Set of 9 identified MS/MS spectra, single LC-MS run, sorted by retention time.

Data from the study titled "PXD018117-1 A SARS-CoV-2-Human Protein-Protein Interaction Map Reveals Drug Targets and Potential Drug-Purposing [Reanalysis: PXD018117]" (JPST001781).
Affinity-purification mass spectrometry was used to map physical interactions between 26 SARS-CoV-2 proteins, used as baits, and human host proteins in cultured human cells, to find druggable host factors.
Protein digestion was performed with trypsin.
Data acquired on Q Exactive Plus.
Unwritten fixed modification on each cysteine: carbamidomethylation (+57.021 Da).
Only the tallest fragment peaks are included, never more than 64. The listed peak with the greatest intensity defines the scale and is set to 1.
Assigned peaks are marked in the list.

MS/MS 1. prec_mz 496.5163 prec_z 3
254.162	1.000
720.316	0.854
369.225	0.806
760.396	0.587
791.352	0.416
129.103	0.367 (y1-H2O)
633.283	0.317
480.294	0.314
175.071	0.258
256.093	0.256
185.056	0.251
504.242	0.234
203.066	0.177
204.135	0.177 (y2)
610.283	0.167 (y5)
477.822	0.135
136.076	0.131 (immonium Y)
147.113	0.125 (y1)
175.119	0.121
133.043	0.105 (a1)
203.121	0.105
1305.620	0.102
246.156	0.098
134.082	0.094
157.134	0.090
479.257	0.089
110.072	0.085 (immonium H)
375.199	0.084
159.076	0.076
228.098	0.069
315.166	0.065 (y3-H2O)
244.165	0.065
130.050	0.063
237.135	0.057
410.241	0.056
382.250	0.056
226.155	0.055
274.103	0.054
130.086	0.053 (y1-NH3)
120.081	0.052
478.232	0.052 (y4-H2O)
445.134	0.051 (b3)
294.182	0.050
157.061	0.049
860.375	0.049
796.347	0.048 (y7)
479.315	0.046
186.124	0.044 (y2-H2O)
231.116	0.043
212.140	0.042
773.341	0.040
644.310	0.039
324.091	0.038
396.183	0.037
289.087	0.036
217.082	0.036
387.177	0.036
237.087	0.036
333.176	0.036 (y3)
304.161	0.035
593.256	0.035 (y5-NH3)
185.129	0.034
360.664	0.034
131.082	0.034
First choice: CM[Oxidation]HCSGENYEGK - probable
Monoisotopic mass: 1486.5275 Da; Error: -0.3 ppm; Explained intensity: 17%; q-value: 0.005

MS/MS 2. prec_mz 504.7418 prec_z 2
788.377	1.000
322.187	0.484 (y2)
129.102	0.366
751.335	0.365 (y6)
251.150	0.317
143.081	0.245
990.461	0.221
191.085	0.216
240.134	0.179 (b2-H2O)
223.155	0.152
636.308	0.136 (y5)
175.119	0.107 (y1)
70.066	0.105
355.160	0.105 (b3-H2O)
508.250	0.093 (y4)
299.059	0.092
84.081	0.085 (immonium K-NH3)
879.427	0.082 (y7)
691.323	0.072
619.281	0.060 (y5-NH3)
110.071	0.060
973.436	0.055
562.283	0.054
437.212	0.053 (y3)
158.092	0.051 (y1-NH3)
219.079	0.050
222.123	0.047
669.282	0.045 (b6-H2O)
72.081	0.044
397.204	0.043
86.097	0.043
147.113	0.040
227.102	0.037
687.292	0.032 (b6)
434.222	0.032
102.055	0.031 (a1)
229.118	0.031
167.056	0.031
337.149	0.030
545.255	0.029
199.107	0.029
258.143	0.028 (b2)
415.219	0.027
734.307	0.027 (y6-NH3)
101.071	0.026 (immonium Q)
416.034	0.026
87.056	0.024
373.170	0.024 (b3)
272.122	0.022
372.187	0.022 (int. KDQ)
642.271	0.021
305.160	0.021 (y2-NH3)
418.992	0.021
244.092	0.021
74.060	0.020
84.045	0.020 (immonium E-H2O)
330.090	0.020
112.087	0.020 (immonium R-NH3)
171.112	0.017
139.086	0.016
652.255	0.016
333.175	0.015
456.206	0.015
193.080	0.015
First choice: EKDQADFR - confident
Monoisotopic mass: 1007.4672 Da; Error: +1.8 ppm; Explained intensity: 36%; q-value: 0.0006

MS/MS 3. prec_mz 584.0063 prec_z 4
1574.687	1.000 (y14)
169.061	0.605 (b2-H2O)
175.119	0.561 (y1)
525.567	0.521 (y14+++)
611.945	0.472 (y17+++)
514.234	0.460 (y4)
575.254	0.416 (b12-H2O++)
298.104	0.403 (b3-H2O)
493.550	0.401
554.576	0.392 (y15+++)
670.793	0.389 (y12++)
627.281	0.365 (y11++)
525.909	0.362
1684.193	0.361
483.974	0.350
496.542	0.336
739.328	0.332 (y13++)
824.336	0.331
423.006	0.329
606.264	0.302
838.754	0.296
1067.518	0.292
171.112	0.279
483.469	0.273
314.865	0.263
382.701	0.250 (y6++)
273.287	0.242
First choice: EGESPTASPHSSATDDLHHSDR - probable
Monoisotopic mass: 2331.9952 Da; Error: +0.4 ppm; Explained intensity: 58%; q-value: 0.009

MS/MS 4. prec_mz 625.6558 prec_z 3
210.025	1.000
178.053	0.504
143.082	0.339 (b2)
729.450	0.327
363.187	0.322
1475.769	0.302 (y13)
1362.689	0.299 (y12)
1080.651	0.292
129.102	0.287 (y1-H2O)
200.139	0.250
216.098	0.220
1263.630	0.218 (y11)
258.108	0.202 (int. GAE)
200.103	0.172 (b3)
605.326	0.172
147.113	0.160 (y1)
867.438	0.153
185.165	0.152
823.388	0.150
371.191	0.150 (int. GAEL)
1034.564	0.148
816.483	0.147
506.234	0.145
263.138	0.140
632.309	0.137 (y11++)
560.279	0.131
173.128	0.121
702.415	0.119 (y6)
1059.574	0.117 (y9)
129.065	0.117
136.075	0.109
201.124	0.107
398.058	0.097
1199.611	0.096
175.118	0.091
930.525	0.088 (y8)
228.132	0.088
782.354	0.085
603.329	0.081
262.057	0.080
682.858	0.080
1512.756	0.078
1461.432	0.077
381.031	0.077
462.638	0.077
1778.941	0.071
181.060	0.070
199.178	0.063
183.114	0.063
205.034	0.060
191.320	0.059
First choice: AAGAELVGM[Oxidation]EDLADQIKK - confident
Monoisotopic mass: 1873.9455 Da; Error: +0.0 ppm; Explained intensity: 30%; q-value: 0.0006

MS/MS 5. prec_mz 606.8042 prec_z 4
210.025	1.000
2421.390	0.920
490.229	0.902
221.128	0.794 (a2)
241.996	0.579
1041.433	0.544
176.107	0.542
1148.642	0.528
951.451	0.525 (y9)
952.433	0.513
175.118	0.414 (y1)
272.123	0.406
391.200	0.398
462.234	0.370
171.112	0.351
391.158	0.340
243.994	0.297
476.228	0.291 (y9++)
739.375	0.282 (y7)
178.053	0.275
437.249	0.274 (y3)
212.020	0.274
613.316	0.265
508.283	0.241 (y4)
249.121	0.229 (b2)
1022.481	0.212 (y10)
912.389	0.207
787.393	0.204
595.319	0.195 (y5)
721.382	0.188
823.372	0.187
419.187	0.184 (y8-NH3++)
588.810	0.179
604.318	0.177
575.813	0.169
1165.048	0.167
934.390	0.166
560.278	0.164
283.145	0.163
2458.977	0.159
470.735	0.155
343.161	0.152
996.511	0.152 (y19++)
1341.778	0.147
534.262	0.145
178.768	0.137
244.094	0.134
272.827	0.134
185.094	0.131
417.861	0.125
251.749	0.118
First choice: FTPSPVHDGLHLTAPDGSSAYVR - probable
Monoisotopic mass: 2423.1870 Da; Error: +0.3 ppm; Explained intensity: 24%; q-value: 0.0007

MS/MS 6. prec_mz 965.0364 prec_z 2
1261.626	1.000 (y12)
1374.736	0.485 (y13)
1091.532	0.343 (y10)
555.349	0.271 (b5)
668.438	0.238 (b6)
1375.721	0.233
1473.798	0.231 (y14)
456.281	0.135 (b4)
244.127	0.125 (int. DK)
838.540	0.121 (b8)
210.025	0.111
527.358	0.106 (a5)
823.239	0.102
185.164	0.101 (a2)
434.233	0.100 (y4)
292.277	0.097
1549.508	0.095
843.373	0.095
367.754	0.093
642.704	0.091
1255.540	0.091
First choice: LVDKVIGITNEEAISTAR - probable
Monoisotopic mass: 1928.0579 Da; Error: +0.2 ppm; Explained intensity: 76%; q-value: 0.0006

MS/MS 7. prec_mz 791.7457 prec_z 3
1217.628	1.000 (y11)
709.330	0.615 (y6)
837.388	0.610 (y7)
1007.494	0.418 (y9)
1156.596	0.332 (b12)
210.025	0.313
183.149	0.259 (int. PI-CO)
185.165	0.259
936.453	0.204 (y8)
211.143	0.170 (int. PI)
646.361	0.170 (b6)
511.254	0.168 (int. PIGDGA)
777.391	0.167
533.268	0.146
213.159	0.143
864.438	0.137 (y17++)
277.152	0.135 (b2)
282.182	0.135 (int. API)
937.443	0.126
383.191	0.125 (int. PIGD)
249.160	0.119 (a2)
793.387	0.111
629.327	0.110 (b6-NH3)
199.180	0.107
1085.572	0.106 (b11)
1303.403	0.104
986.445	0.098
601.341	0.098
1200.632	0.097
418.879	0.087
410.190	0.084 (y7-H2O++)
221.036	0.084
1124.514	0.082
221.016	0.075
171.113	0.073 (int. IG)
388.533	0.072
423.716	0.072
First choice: IYVGNVPIGDGAPIAVQSMTNTR - probable
Monoisotopic mass: 2372.2158 Da; Error: -0.2 ppm; Explained intensity: 69%; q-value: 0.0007

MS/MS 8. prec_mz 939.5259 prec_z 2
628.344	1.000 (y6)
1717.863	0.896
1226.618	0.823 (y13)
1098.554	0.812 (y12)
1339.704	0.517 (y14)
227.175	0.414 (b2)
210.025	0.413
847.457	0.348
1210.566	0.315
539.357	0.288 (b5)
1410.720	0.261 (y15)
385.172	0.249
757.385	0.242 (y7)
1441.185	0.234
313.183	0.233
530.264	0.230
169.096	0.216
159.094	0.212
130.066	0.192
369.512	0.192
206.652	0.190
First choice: LLLQALQGGGGLEPGLADR - probable
Monoisotopic mass: 1877.0371 Da; Error: +0.1 ppm; Explained intensity: 53%; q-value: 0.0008

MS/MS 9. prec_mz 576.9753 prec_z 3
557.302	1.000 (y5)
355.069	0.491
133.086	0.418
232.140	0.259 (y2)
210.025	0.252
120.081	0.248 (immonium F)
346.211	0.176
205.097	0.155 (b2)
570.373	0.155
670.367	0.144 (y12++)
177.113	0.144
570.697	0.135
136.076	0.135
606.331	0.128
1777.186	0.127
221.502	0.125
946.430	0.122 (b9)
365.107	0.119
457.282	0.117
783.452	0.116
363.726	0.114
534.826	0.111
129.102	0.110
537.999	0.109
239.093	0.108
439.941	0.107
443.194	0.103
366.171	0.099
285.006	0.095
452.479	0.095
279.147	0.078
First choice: GFGQPQLAM[Oxidation]ILPLDGR - probable
Monoisotopic mass: 1727.9029 Da; Error: +0.7 ppm; Explained intensity: 34%; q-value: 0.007